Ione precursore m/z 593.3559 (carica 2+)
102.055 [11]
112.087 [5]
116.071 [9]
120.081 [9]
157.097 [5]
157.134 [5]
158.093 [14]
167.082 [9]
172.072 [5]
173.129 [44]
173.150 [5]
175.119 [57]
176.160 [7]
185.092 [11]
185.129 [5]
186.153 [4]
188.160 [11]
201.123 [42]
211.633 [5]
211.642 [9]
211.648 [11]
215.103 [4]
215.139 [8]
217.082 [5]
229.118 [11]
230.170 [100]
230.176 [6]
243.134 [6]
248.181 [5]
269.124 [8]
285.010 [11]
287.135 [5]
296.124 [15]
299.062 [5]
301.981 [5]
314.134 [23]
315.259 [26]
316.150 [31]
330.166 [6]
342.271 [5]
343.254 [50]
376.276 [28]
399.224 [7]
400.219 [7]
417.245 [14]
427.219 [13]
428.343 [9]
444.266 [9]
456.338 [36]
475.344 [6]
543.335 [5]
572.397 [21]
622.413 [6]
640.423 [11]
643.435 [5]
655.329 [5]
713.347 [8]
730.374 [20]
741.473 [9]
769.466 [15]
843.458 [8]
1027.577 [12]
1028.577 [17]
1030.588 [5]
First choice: [+229.1629]-LLPSELER (confidence 98%)
Modified residues: a TMT 6/10/11-plex tag on the N-terminus
Elemental formula: C50[13C]4H93N12[15N]O16
Mass error: +0.4 ppm
Matched intensity: 52%
Bond coverage: 5 of 7
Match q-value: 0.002
Termini: one end was not made by the enzyme
Residues the ladder does not order: P3-S4, L6-E7
Ions assigned: immonium E at 102.055, immonium R-NH3 at 112.087, y1-NH3 at 158.093, y1 at 175.119, whole tag at 230.170, y2-NH3 at 287.135, internal-PSE-H2O at 296.124, internal-PSE at 314.134, a1 at 315.259, internal-SEL at 330.166, b1 at 343.254, y3-NH3 at 400.219, y3 at 417.245, internal-LPSE at 427.219, a2 at 428.343, b2 at 456.338, b4-H2O at 622.413, b4 at 640.423, y6-NH3 at 713.347, y6 at 730.374, a5 at 741.473, b5 at 769.466, y7 at 843.458

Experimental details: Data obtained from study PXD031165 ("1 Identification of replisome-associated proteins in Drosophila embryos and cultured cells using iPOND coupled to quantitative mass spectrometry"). Derived from Drosophila melanogaster. The peptides come from proteins digested with trypsin. The experiment used HCD for fragmentation.